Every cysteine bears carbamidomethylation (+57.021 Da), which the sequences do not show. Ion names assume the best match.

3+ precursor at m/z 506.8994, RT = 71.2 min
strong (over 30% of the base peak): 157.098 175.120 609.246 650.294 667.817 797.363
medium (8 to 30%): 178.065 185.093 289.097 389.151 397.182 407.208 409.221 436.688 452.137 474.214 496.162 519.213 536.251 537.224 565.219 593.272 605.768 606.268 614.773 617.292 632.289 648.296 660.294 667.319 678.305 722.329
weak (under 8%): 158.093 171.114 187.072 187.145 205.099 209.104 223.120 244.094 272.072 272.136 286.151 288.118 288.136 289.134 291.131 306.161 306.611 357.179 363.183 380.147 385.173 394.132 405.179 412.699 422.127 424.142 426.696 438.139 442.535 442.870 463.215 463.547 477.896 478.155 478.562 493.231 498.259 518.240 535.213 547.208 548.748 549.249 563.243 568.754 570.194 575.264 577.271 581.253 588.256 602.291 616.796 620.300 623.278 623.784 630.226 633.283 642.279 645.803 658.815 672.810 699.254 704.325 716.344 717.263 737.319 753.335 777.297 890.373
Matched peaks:
* 175.12 = y(1) +R
* 306.16 = y(2) +M
* 407.21 = y(3) +T
* 536.25 = y(4) +E
* 593.27 = y(5) +G
* 650.29 = y(6) +G
* 797.36 = y(7) +F
* 185.09 = b(2) +SP
* 496.16 = b(5) +TGE(+23.96)
* 609.25 = b(6) +I
* 722.33 = b(7) +I
* 158.09 = y(1)-NH3
* 289.13 = y(2)-NH3
* 518.24 = y(4)-H2O
* 575.26 = y(5)-H2O
* 288.14 = y(5)-H2O++
* 632.29 = y(6)-H2O
* 478.16 = b(5)-H2O
* 704.33 = b(7)-H2O
* 157.10 = a(2)
* 581.25 = a(6)
* 187.07 = int(GE)
* 205.10 = int(FG)
* 244.09 = int(GGE)
* 288.12 = int(GET)
First choice: SPTGEIIFGGETMR with an aluminium ion in place of three protons (+23.958 Da); the site is not settled
Chance of being right: 0.90
Competing matches: none
From protein: Photosystem II CP43 reaction center protein (psbC, P10898) | Taxon: Chlamydomonas reinhardtii | Precursor neutral mass: 1517.676 Da

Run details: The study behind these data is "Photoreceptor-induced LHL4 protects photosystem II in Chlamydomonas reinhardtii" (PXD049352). In terms of species, the sample is from Chlamydomonas reinhardtii. The protease here was trypsin. Acquisition instrument: Orbitrap Exploris 480.